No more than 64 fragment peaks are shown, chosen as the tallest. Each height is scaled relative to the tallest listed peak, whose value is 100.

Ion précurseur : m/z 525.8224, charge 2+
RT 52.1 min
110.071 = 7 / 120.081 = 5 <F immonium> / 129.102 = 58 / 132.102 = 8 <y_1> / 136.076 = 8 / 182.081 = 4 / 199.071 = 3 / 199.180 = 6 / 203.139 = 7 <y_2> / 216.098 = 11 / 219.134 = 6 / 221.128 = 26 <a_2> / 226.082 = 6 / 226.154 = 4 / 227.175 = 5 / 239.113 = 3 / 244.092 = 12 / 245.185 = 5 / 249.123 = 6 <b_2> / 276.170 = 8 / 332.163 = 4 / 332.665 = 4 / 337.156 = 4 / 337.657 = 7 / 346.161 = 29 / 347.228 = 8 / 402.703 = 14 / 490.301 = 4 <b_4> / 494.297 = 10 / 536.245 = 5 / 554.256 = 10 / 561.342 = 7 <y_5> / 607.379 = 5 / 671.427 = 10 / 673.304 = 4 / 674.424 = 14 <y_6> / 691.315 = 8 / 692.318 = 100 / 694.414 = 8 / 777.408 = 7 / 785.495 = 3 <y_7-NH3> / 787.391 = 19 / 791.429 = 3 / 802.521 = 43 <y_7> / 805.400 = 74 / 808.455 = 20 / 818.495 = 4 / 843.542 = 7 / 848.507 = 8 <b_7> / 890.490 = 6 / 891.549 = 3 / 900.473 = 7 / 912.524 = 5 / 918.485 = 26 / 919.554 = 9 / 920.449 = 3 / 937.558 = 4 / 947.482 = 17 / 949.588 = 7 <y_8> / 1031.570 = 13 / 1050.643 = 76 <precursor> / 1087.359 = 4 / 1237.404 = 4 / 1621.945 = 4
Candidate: TFKIKVMAL [confident]
Mods: none
Molecular formula: C50H87N11O11S
Intensity explained: 26%
Bonds covered: 6 of 8
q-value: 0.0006
From protein: TBC1 domain family member 7 (TBC1D7, Q9P0N9)
Organism: Homo sapiens
Measured neutral mass: 1049.630 Da
Stretches of unproven order: K5-M7
Likely also present: NENSLFKSL (2+, m/z 526.28): y_2 219.134, b_2 244.092, y_3 347.228, y_4 494.297, y_5 607.379, y_6 694.414, y_7 808.455, b_8 920.449

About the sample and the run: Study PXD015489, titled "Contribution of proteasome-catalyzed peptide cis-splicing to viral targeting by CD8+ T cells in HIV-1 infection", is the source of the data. Species: Homo sapiens. Recorded for this sample: strain: C8166; material: T cell line cells; treatment: uninfected; extract: HLA class I-bound peptides (W6/32 immunoprecipitation). The peptides under study were measured in the absence of a protease digestion step. The measurements were made on Orbitrap Fusion Lumos.